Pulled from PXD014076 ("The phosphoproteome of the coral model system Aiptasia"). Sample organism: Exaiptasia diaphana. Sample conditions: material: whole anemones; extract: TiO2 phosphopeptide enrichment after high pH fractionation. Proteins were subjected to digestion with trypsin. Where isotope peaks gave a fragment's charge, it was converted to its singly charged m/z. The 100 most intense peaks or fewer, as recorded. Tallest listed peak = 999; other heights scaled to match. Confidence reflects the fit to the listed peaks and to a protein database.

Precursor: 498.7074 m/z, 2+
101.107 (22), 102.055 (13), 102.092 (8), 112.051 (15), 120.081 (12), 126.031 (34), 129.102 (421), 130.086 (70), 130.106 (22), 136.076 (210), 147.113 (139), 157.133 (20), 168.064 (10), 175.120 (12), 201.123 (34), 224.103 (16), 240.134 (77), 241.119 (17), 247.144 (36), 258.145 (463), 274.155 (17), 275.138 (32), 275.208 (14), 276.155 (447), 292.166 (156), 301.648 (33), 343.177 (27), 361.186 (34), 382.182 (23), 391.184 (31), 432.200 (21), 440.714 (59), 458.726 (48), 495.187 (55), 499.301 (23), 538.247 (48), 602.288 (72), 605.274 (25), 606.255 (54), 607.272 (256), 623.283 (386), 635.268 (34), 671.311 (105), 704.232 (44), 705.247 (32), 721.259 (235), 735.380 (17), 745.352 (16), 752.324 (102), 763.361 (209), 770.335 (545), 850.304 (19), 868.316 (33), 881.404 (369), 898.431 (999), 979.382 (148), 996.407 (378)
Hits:
1) KYS[Phospho]FDEK	99%
Molecular formula: C42H62N9O17P | Calculated monoisotopic mass: 995.4001 Da | Error: +0.1 ppm | Matched intensity: 61% | Precursor neutral mass: 995.400 Da | Order taken from the database: none
Fragment matches: a1 at 101.107, imm. E at 102.055, imm. F at 120.081, y1-H2O at 129.102, y1-NH3 at 130.086, y1-H2O isotope at 130.106, imm. Y at 136.076, y1 at 147.113, y2-H2O at 258.145, b2-H2O at 274.155, b2-NH3 at 275.138, y2 at 276.155, b2 at 292.166, b3-H3PO4 at 361.186, y3 at 391.184, y4 at 538.247, y5-H3PO4 at 607.272, b5-H3PO4 at 623.283, b5-NH3 at 704.232, y5 at 705.247, b5 at 721.259, b6-H3PO4 at 752.324, y6-H3PO4 at 770.335, b6 at 850.304, y6 at 868.316, prec at 996.407